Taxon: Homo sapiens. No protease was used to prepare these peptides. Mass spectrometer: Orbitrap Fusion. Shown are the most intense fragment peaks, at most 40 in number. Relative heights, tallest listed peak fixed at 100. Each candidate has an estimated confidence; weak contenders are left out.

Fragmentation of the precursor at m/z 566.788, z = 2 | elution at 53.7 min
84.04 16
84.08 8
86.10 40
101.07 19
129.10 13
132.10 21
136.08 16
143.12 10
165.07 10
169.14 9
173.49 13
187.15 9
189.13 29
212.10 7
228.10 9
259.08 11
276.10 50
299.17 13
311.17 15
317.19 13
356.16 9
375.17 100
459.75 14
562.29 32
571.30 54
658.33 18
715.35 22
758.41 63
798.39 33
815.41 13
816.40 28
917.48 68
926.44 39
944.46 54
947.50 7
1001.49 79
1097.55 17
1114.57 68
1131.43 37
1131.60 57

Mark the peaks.
y1 132.10 | y2 189.13 | y3 317.19 | y6 562.29 | y8 758.41 | b2 276.10 | b3 375.17 | b5 571.30 | b6 658.33 | b7 715.35 | b8 816.40 | b9 944.46 | b10 1001.49 | y3-H2O 299.17 | b2-CH4SO 212.10 | b2-NH3 259.08 | b3-CH4SO 311.17 | b8-H2O 798.39 | imm(Q-NH3) 84.04 | imm(L/I) 86.10 | imm(Q) 101.07

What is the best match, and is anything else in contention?
M(+15.99)QVPVSGTQGL, 0.99

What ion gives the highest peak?
At m/z 375.17: b3, corresponding to the first 3 residues (MQV), charge 1+.

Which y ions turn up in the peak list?
y1, y2, y3, y6 and y8.

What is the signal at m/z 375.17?
m/z 375.17 corresponds to b3, i.e. the first 3 residues (MQV), charge 1+.

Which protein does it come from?
Nuclear transcription factor Y subunit alpha (NFYA, P23511), residues 91 to 101.